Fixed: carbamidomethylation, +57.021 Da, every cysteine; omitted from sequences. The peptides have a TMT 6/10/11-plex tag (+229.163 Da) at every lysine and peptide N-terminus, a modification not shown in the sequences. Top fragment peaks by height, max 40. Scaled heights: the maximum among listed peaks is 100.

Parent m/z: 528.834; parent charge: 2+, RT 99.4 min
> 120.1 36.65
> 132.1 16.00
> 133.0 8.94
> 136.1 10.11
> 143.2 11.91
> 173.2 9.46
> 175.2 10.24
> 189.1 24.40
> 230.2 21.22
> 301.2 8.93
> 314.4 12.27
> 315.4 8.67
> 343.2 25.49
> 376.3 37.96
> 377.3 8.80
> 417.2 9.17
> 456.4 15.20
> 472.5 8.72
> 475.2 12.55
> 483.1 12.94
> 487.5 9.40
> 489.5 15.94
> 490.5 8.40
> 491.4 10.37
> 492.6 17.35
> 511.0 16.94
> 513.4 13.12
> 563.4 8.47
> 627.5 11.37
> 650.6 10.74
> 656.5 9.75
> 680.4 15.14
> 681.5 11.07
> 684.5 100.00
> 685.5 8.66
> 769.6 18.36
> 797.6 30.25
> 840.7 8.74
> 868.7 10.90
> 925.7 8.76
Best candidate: LINGGIAGL
Probability correct: 0.99
Mods: only the fixed ones
Elemental formula: C45[13C]4H86N11[15N]O13
From protein: Mitochondrial glutamate carrier 1 (SLC25A22, Q9H936)
Taxon: Homo sapiens
Cleavage: one end was not made by the enzyme
Residues whose order the peaks leave open: none
Assignments: b5 = 684.5, b6 = 797.6, b1 = 343.2, y2 = 189.1, y1 = 132.1, b2 = 456.4, b4 = 627.5, b7 = 868.7, y6 = 487.5, b8 = 925.7, b5 13C = 685.5

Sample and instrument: The sample was sourced from Homo sapiens. For digestion, trypsin was used. Which instrument and fragmentation? Orbitrap Fusion and HCD. Fragments were measured at unit resolution, so match them within 0.5 m/z.